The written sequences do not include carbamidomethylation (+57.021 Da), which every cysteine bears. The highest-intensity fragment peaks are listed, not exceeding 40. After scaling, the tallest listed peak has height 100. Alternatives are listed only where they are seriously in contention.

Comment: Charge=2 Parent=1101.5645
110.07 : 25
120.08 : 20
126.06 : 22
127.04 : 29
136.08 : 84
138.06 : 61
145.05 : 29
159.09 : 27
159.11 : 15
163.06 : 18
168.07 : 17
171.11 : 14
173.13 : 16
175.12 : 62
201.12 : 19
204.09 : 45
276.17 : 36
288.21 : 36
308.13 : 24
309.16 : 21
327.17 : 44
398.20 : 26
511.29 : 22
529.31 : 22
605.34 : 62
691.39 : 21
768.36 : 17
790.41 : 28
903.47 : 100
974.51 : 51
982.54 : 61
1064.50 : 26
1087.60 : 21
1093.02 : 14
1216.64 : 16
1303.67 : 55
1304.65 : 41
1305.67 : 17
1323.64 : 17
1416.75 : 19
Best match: IDLSNN(deam)QISELAPDAFQGLR 40% or IDLSN(deam)NQISELAPDAFQGLR 30% or IDLSNNQ(deam)ISELAPDAFQGLR 15% or IDLSNNQISELAPDAFQGLR isolated at M+1 5%
Protein match: Slit homolog 2 protein (SLIT2, O94813)
Identified fragments, taking the likeliest candidate: y1 175.12; y2 288.21; y6 691.39; y8 903.47; y9 974.51; y10 1087.60; y11 1216.64; y12 1303.67; y13 1416.75; b7-H2O 768.36; a2 201.12; imm(F) 120.08

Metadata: Origin (species): Homo sapiens. The protease here was trypsin. Precursor fragmentation: HCD.